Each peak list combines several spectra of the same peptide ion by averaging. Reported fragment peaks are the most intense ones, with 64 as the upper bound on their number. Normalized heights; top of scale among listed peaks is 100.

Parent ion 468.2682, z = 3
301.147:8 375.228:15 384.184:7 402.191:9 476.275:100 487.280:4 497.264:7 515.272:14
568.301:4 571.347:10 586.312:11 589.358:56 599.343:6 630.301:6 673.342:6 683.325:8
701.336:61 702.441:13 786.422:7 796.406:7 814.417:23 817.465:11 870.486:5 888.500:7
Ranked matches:
1. GKDTIADLLTSIR, probability 0.99
Peaks accounted for: b3+ at 301.147, y3+ at 375.228, b4-H2O+ at 384.184, b4+ at 402.191, y4+ at 476.275, a5+ at 487.280, b5-H2O+ at 497.264, b5+ at 515.272, b6-H2O+ at 568.301, y5-H2O+ at 571.347, b6+ at 586.312, y5+ at 589.358, a7+ at 673.342, b7-H2O+ at 683.325, b7+ at 701.336, y6+ at 702.441, a8+ at 786.422, b8-H2O+ at 796.406, b8+ at 814.417, y7+ at 817.465, y8-H2O+ at 870.486, y8+ at 888.500

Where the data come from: Taxon: Zea mays. Fragmented by CID.